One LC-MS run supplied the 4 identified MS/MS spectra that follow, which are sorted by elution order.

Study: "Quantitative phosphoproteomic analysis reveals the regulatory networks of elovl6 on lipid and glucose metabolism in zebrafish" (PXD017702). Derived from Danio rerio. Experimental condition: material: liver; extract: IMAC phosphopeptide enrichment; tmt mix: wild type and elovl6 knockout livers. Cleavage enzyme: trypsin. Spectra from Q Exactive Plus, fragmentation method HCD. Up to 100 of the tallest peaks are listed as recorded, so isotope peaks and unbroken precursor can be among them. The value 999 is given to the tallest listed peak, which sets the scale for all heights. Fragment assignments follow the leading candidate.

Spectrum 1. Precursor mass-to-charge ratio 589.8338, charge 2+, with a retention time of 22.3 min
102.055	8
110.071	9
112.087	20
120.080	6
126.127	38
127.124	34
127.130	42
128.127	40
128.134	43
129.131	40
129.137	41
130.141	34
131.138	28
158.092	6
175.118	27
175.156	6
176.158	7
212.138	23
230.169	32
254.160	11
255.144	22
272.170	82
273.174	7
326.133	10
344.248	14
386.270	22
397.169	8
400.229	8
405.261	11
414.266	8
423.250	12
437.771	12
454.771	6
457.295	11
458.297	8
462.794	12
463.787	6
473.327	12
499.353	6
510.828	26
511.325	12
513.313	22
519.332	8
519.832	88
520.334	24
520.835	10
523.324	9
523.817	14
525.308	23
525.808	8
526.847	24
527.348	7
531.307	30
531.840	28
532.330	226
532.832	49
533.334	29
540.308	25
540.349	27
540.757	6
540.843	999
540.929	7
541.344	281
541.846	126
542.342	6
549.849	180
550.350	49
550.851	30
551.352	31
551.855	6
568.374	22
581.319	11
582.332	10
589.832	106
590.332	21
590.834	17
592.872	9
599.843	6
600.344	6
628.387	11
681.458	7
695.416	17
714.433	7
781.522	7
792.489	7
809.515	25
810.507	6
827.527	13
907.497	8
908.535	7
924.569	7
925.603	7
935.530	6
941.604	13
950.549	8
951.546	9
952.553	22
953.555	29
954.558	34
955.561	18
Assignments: 175.118 y1 +R | 272.170 y2 +P | 400.229 y3 +Q | 513.313 y4 +I | 386.270 b1 +(+229.16)-R | 499.353 b2 +L | 907.497 b5 +S(+79.97)IQ | 158.092 y1-NH3 | 254.160 y2-H2O | 255.144 y2-NH3 | 582.332 y5-H3PO4 | 695.416 y6-H3PO4 | 568.374 b3-H3PO4 | 681.458 b4-H3PO4 | 809.515 b5-H3PO4 | 405.261 b5-H3PO4(2+) | 540.843 parent-H3PO4(2+) | 581.319 parent-NH3(2+) | 589.832 parent(2+) | 112.087 R-NH3 immonium | 230.169 intact tag | 126.127 reporter | 127.124 reporter | 127.130 reporter | 128.127 reporter | 128.134 reporter | 129.131 reporter | 129.137 reporter | 130.141 reporter | 131.138 reporter | 273.174 y2 iso1 | 541.344 parent-H3PO4(2+) iso1 | 541.846 parent-H3PO4(2+) iso2 | 590.332 parent(2+) iso1 | 590.834 parent(2+) iso2
ID: (+229.16)-RLS(+79.97)IQPR - 0.95

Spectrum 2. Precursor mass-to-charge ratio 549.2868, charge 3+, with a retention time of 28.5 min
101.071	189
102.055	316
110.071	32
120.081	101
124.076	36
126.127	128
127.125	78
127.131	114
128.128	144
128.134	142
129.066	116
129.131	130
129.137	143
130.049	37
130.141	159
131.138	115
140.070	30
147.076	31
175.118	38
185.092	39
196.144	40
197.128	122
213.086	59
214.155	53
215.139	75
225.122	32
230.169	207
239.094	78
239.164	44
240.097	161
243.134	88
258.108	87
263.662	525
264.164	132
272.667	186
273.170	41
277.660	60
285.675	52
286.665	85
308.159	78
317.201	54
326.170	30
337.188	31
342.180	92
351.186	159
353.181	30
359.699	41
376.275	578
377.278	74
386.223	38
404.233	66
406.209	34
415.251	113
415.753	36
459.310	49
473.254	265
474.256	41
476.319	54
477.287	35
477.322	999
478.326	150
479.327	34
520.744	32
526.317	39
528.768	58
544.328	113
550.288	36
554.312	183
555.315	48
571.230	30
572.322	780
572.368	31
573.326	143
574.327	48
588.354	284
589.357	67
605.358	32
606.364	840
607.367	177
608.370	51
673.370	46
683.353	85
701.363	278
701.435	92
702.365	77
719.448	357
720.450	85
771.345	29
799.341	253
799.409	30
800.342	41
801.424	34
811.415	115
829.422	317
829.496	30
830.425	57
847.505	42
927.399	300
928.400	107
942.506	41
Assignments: 376.275 y1 +K(+229.16) | 477.322 y2 +T | 239.164 y2(2+) | 606.364 y3 +E | 719.448 y4 +L | 847.505 y5 +Q | 317.201 b1 +(+229.16)-S | 404.233 b2 +S | 571.230 b3 +S(+79.97) | 799.341 b5 +VE | 927.399 b6 +Q | 459.310 y2-H2O | 588.354 y3-H2O | 701.435 y4-H2O | 829.496 y5-H2O | 415.251 y5-H2O(2+) | 386.223 b2-H2O | 473.254 b3-H3PO4 | 572.322 b4-H3PO4 | 701.363 b5-H3PO4 | 829.422 b6-H3PO4 | 942.506 b7-H3PO4 | 771.345 a5 | 215.139 int(LE-CO) | 225.122 int(LE-H2O) | 240.097 int(EQ-H2O) | 243.134 int(LE) | 258.108 int(EQ) | 101.071 Q immonium | 102.055 E immonium | 230.169 intact tag | 126.127 reporter | 127.125 reporter | 127.131 reporter | 128.128 reporter | 128.134 reporter | 129.131 reporter | 129.137 reporter | 130.141 reporter | 131.138 reporter | 377.278 y1 iso1 | 415.753 y5-H2O(2+) iso1 | 474.256 b3-H3PO4 iso1 | 478.326 y2 iso1 | 479.327 y2 iso2 | 573.326 b4-H3PO4 iso1 | 574.327 b4-H3PO4 iso2 | 589.357 y3-H2O iso1 | 607.367 y3 iso1 | 608.370 y3 iso2 | 702.365 b5-H3PO4 iso1 | 720.450 y4 iso1 | 800.342 b5 iso1 | 830.425 b6-H3PO4 iso1 | 928.400 b6 iso1
ID: (+229.16)-SSS(+79.97)VEQLETK(+229.16) - 0.95

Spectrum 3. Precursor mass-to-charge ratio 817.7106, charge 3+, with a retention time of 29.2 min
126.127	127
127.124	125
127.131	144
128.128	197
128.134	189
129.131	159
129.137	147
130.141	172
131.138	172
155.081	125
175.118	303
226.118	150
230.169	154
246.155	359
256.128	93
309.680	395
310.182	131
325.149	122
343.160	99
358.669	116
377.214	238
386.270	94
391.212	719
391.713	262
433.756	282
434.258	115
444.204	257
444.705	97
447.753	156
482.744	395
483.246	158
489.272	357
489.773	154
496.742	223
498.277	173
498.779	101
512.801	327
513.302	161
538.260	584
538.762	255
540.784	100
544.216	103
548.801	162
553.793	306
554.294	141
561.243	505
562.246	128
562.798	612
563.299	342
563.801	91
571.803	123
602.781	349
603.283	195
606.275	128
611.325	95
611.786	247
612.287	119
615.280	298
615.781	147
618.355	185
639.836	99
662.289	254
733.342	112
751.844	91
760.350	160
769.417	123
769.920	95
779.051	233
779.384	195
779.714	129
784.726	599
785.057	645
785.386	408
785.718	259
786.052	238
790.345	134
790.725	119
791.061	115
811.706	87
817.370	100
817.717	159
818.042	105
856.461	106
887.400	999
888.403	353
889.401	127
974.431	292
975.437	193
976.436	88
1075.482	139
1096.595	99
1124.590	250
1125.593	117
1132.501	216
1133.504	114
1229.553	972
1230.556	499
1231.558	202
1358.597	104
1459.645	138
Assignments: 175.118 y1 +R | 561.243 y4 +PC(+57.02)E | 662.289 y5 +T | 790.345 y6 +Q | 887.400 y7 +P | 444.204 y7(2+) | 974.431 y8 +S | 1075.482 y9 +T | 1132.501 y10 +G | 1229.553 y11 +P | 615.280 y11(2+) | 1358.597 y12 +E | 1459.645 y13 +T | 386.270 b1 +(+229.16)-R | 358.669 b3(2+) +YS(+79.97) | 496.742 b5(2+) +YL | 611.786 b7(2+) +TE | 544.216 y4-NH3 | 606.275 y11-H2O(2+) | 618.355 b3-H3PO4 | 309.680 b3-H3PO4(2+) | 391.212 b4-H3PO4(2+) | 447.753 b5-H3PO4(2+) | 498.277 b6-H3PO4(2+) | 538.260 b6-H2O(2+) | 1124.590 b7-H3PO4 | 562.798 b7-H3PO4(2+) | 602.781 b7-H2O(2+) | 611.325 b8-H3PO4(2+) | 639.836 b9-H3PO4(2+) | 811.706 parent-H2O(3+) | 155.081 int(PG) | 226.118 int(PQ) | 256.128 int(PGT) | 343.160 int(PGTS) | 230.169 intact tag | 126.127 reporter | 127.124 reporter | 127.131 reporter | 128.128 reporter | 128.134 reporter | 129.131 reporter | 129.137 reporter | 130.141 reporter | 131.138 reporter | 310.182 b3-H3PO4(2+) iso1 | 391.713 b4-H3PO4(2+) iso1 | 444.705 y7(2+) iso1 | 498.779 b6-H3PO4(2+) iso1 | 538.762 b6-H2O(2+) iso1 | 562.246 y4 iso1 | 563.299 b7-H3PO4(2+) iso1 | 563.801 b7-H3PO4(2+) iso2 | 603.283 b7-H2O(2+) iso1 | 612.287 b7(2+) iso1 | 615.781 y11(2+) iso1 | 888.403 y7 iso1 | 889.401 y7 iso2 | 975.437 y8 iso1 | 976.436 y8 iso2 | 1125.593 b7-H3PO4 iso1 | 1133.504 y10 iso1 | 1230.556 y11 iso1 | 1231.558 y11 iso2
ID: (+229.16)-RYS(+79.97)YLTEPGTSPQTPC(+57.02)ER - 0.99

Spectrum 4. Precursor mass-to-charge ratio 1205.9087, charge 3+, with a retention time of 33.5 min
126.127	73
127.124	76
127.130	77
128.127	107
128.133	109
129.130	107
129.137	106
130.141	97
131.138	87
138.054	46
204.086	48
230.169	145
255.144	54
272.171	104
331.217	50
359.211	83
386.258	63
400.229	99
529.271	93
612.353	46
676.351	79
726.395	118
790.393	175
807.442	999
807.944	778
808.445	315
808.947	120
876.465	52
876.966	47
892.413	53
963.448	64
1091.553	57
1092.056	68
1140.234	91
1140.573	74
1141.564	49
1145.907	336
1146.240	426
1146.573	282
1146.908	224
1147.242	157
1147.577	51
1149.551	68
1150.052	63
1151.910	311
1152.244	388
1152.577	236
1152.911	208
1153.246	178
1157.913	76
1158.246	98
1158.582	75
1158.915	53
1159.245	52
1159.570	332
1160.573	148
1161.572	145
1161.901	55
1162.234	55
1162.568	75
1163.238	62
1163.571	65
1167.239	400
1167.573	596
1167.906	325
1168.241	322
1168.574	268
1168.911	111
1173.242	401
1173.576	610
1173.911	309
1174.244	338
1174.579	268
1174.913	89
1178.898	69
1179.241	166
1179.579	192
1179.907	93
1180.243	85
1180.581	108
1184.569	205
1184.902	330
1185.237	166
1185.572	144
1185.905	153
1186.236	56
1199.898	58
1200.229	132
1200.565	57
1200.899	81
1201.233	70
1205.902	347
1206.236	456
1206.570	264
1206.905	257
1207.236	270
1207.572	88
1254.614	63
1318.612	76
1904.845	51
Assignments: 272.171 y2 +PR | 400.229 y3 +Q | 529.271 y4 +E | 892.413 y7 +SFE | 963.448 y8 +A | 1159.570 y10 +PV | 807.442 y12(2+) +PK(+229.16) | 1149.551 y18(2+) | 359.211 b1 +(+229.16)-E | 676.351 b4 +M(+15.99)GI | 790.393 b5 +N | 1318.612 b10 | 255.144 y2-NH3 | 612.353 b4-CH4SO | 726.395 b5-CH4SO | 1254.614 b10-CH4SO | 1904.845 b16-H3PO4 | 331.217 a1 | 1173.242 parent-H3PO4(3+) | 1184.569 parent-CH4SO(3+) | 1199.898 parent-H2O(3+) | 1205.902 parent(3+) | 230.169 intact tag | 126.127 reporter | 127.124 reporter | 127.130 reporter | 128.127 reporter | 128.133 reporter | 129.130 reporter | 129.137 reporter | 130.141 reporter | 131.138 reporter | 807.944 y12(2+) iso1 | 808.445 y12(2+) iso2 | 808.947 y12(2+) iso3 | 1150.052 y18(2+) iso1 | 1160.573 y10 iso1 | 1161.572 y10 iso2 | 1162.568 y10 iso3 | 1173.576 parent-H3PO4(3+) iso1 | 1173.911 parent-H3PO4(3+) iso2 | 1174.244 parent-H3PO4(3+) iso3 | 1184.902 parent-CH4SO(3+) iso1 | 1185.237 parent-CH4SO(3+) iso2 | 1185.572 parent-CH4SO(3+) iso3 | 1200.229 parent-H2O(3+) iso1 | 1200.565 parent-H2O(3+) iso2 | 1200.899 parent-H2O(3+) iso3 | 1206.236 parent(3+) iso1 | 1206.570 parent(3+) iso2 | 1206.905 parent(3+) iso3
ID: (+229.16)-EM(+15.99)GINPTNTDSNTQSS(+79.97)PK(+229.16)PVASFEEQPR - 0.98